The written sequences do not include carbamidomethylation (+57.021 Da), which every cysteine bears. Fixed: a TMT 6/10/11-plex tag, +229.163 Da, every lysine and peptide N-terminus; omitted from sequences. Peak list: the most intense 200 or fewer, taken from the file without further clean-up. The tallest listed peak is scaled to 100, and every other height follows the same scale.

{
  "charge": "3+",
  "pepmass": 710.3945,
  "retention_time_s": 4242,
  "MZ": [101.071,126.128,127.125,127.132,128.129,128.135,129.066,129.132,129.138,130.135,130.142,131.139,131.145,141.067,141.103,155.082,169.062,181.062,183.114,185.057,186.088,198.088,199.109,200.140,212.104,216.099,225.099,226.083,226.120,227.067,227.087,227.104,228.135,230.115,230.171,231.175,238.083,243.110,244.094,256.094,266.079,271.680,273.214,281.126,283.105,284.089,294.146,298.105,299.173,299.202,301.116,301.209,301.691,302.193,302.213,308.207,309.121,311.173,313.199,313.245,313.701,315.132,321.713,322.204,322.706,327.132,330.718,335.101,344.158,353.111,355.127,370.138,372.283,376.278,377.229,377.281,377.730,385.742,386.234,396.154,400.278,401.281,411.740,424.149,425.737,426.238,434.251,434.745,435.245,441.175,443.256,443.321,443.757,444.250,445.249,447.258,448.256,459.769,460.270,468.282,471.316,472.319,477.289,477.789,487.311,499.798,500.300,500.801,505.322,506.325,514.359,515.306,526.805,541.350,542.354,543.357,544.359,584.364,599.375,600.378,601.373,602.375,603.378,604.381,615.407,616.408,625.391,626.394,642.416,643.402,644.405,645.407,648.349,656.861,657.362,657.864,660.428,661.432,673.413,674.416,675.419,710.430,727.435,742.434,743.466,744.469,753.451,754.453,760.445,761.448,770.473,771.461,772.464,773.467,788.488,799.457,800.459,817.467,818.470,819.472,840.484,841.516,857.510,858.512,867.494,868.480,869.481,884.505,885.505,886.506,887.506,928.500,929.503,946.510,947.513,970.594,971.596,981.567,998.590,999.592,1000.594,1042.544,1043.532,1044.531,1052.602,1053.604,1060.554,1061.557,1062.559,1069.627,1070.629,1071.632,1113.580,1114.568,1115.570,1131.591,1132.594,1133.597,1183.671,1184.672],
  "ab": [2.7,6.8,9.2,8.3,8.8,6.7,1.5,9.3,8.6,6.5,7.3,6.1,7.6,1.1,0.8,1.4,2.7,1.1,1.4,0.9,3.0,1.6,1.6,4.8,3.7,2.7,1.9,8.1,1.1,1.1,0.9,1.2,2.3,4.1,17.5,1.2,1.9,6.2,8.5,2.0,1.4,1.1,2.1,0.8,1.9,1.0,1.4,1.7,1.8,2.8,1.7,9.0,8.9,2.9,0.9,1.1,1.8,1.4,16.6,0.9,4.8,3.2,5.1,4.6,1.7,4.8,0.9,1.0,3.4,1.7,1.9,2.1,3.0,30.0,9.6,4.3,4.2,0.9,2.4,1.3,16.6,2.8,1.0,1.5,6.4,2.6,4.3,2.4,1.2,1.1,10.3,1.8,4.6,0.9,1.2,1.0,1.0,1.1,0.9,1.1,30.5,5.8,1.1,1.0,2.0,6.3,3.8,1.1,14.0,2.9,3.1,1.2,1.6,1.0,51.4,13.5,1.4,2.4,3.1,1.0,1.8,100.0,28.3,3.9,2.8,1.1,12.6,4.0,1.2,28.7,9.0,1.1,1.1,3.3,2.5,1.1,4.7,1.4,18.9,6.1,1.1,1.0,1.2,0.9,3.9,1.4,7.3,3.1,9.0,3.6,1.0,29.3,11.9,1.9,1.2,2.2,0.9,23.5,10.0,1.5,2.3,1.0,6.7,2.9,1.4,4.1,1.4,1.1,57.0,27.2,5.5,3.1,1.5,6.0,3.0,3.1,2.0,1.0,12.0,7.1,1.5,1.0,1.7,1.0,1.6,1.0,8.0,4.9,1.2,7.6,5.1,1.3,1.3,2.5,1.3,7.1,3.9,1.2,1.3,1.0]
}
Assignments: 376.278 [y(1) +K]; 505.322 [y(2) +E]; 602.375 [y(3) +P]; 301.691 [y(3)²⁺]; 673.413 [y(4) +A]; 760.445 [y(5) +S]; 817.467 [y(6) +G]; 946.510 [y(7) +E]; 1060.554 [y(8) +N]; 1131.591 [y(9) +A]; 301.209 [b(1) +A]; 400.278 [b(2) +V]; 471.316 [b(3) +A]; 542.354 [b(4) +A]; 643.402 [b(5) +T]; 771.461 [b(6) +Q]; 885.505 [b(7) +N]; 998.590 [b(8) +I]; 1069.627 [b(9) +A]; 1183.671 [b(10) +N]; 487.311 [y(2)-H2O]; 584.364 [y(3)-H2O]; 742.434 [y(5)-H2O]; 799.457 [y(6)-H2O]; 928.500 [y(7)-H2O]; 1042.544 [y(8)-H2O]; 1043.532 [y(8)-NH3]; 1113.580 [y(9)-H2O]; 1114.568 [y(9)-NH3]; 625.391 [b(5)-H2O]; 753.451 [b(6)-H2O]; 867.494 [b(7)-H2O]; 868.480 [b(7)-NH3]; 981.567 [b(8)-NH3]; 1052.602 [b(9)-NH3]; 273.214 [a(1)]; 372.283 [a(2)]; 443.321 [a(3)]; 514.359 [a(4)]; 615.407 [a(5)]; 743.466 [a(6)]; 857.510 [a(7)]; 970.594 [a(8)]; 186.088 [int. AN]; 198.088 [int. GSA-H2O]; 199.109 [int. PE-CO]; 200.140 [int. NI-CO]; 212.104 [int. TQ-H2O]; 216.099 [int. GSA]; 226.083 [int. NE-H2O]; 227.104 [int. PE]; 228.135 [int. NI]; 230.115 [int. TQ]; 243.110 [int. QN]; 244.094 [int. NE]; 283.105 [int. NEG-H2O]; 299.173 [int. NIA]; 301.116 [int. NEG]; 315.132 [int. ANE]; 344.158 [int. TQN]; 101.071 [Q immonium]; 230.171 [tag ion]; 126.128 [reporter]; 127.125 [reporter]; 127.132 [reporter]; 128.129 [reporter]; 128.135 [reporter]; 129.132 [reporter]; 129.138 [reporter]; 130.135 [reporter]; 130.142 [reporter]; 131.139 [reporter]; 131.145 [reporter]; 227.087 [int. NE-H2O+i]; 231.175 [tag ion+i]; 302.193 [y(3)²⁺+i]; 302.213 [b(1)+i]; 377.281 [y(1)+i]; 401.281 [b(2)+i]; 472.319 [b(3)+i]; 506.325 [y(2)+i]; 543.357 [b(4)+i]; 544.359 [b(4)+2i]; 603.378 [y(3)+i]; 604.381 [y(3)+2i]; 616.408 [a(5)+i]; 626.394 [b(5)-H2O+i]; 644.405 [b(5)+i]; 645.407 [b(5)+2i]; 674.416 [y(4)+i]; 675.419 [y(4)+2i]; 744.469 [a(6)+i]; 754.453 [b(6)-H2O+i]; 761.448 [y(5)+i]; 772.464 [b(6)+i]; 773.467 [b(6)+2i]; 800.459 [y(6)-H2O+i]; 818.470 [y(6)+i]; 819.472 [y(6)+2i]; 858.512 [a(7)+i]; 869.481 [b(7)-NH3+i]; 886.506 [b(7)+i]; 887.506 [b(7)+2i]; 929.503 [y(7)-H2O+i]; 947.513 [y(7)+i]; 971.596 [a(8)+i]; 999.592 [b(8)+i]; 1000.594 [b(8)+2i]; 1044.531 [y(8)-NH3+i]; 1053.604 [b(9)-NH3+i]; 1061.557 [y(8)+i]; 1062.559 [y(8)+2i]; 1070.629 [b(9)+i]; 1071.632 [b(9)+2i]; 1115.570 [y(9)-NH3+i]; 1132.594 [y(9)+i]; 1133.597 [y(9)+2i]; 1184.672 [b(10)+i]
Best hit: AVAATQNIANEGSAPEK (99%)
Chemical formula: C85[13C]8H155N23[15N]2O31; Theoretical neutral mass: 2128.1530 Da; Cleavages seen: 16 of 16; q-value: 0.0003; Protein's organism: Desulfitobacterium hafniense; Neutral mass: 2128.162 Da; Residues the ladder does not order: none

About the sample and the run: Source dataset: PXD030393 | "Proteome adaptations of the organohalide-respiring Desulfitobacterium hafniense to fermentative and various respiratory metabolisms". Source organism: Desulfitobacterium hafniense DCB-2. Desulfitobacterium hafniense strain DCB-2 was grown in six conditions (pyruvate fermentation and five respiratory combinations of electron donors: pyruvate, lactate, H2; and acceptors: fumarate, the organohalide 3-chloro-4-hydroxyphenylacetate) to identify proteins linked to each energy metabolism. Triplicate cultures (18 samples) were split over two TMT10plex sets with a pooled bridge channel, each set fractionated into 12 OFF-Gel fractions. Conditions of this sample: strain: DCB-2; material: cells; extract: OFF-Gel peptide fraction; fraction: 03. The digestion used trypsin. Instrument = Orbitrap Fusion Lumos; fragmentation = HCD.